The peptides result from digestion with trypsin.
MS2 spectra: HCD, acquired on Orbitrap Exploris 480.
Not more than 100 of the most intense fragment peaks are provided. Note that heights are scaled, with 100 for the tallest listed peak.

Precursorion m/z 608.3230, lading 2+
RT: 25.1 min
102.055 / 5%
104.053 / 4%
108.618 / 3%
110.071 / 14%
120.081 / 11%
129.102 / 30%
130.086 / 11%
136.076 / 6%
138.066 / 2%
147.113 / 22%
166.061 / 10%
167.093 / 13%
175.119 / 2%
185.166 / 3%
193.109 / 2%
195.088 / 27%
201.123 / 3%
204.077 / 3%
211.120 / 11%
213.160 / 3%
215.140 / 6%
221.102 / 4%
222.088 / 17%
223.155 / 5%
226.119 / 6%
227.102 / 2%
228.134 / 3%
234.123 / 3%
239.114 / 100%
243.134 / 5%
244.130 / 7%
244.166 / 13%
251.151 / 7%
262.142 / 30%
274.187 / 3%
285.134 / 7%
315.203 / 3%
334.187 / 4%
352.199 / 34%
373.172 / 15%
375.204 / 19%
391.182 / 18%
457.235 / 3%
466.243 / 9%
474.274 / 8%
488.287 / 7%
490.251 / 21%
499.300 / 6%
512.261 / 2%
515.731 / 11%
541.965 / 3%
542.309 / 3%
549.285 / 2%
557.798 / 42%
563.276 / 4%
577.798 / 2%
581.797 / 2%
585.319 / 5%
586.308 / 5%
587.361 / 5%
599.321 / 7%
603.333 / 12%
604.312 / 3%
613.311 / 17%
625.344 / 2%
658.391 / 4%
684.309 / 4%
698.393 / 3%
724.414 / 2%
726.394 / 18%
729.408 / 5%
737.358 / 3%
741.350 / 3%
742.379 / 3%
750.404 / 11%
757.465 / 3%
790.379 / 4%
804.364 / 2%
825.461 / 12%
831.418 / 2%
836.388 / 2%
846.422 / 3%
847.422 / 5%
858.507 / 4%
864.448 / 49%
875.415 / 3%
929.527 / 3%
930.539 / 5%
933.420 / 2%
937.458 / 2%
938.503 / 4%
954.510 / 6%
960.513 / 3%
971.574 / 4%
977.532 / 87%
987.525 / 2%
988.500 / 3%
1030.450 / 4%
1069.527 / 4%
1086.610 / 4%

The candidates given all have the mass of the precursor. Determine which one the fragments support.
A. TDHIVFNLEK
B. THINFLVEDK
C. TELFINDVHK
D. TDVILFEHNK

B
Matches among the b and y ions: 3 for A, 17 for B, 3 for C and 4 for D.

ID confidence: confident
Ion assignments:
102.06 → imm. E
110.07 → imm. H
120.08 → imm. F
129.10 → y1-H2O
130.09 → y1-NH3
147.11 → y1
185.17 → int. LV-CO
211.12 → a2
213.16 → int. LV
221.10 → b2-H2O
223.16 → int. HI-CO
228.13 → int. IN
239.11 → b2
244.13 → y2-H2O
251.15 → int. HI
262.14 → y2
334.19 → b3-H2O
352.20 → b3
373.17 → y3-H2O
375.20 → int. INF
391.18 → y3
466.24 → b4
474.27 → int. NFLV
488.29 → int. INFL
490.25 → y4
512.26 → int. HINF
549.29 → y9-NH3^2
557.80 → y9^2
585.32 → y5-H2O
586.31 → y5-NH3
599.32 → p-H2O^2
603.33 → y5
613.31 → b5
726.39 → b6
750.40 → y6
825.46 → b7
847.42 → y7-NH3
864.45 → y7
954.51 → b8
960.51 → y8-NH3
977.53 → y8
1069.53 → b9